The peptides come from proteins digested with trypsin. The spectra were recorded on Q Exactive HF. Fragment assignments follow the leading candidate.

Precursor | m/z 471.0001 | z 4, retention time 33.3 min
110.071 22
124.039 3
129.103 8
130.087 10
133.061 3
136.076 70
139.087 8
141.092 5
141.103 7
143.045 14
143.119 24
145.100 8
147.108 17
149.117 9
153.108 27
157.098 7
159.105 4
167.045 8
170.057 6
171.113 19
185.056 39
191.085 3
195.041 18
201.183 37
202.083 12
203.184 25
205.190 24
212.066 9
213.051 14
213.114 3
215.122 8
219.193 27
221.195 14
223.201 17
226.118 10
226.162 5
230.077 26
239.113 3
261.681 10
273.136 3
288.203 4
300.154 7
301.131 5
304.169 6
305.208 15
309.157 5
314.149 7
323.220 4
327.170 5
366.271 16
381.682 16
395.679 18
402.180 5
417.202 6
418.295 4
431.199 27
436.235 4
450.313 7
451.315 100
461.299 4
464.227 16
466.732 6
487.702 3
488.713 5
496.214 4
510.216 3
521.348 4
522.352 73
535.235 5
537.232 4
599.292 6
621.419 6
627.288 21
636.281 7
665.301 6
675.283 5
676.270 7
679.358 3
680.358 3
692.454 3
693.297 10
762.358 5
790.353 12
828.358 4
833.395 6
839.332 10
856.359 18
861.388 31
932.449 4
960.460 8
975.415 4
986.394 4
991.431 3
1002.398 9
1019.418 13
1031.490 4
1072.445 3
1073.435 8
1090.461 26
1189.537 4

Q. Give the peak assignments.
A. y1 = 451.315, y1^2 = 226.162, y2 = 522.352, y2^2 = 261.681, y3 = 621.419, y4 = 692.454, b2 = 230.077, b6 = 693.297, b7 = 856.359, b8 = 1019.418, b8^2 = 510.216, b9 = 1090.461, b10 = 1189.537, b2-H2O = 212.066, b2-NH3 = 213.051, b6-H2O = 675.283, b6-NH3 = 676.270, b7-NH3 = 839.332, b8-NH3 = 1002.398, b9-H2O = 1072.445, b9-NH3 = 1073.435, a2 = 202.083, a6 = 665.301, a7 = 828.358, a8 = 991.431, int. PQTH = 464.227, int. PQTHY = 627.288, int. PQTHYY = 790.353, H immonium = 110.071, Y immonium = 136.076

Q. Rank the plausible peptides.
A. DNPQTHYYAVAVAK[iTRAQ8plex]
Confidence: very strong